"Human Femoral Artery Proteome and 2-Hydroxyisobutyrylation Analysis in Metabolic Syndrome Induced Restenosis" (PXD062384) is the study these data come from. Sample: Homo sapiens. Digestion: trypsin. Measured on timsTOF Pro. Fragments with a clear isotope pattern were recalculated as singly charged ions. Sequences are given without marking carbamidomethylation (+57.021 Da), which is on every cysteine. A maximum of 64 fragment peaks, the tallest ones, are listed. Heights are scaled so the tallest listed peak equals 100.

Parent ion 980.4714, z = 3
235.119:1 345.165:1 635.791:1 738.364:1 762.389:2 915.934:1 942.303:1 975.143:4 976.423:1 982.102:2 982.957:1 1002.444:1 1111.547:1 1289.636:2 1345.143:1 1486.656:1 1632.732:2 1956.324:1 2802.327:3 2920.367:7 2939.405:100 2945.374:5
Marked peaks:
  762.389 y6
  1111.547 y9 +YSV
  2802.327 y25
  235.119 b2 +HP
  635.791 b11^2
  1486.656 b13 +TD
  345.165 b3-18
Shortlist:
  HPQPPPYGHCVTDSGVVYSVGMQWLK (prob. 0.60)
  something unlisted (prob. 0.40)
Observed mass: 2938.392 Da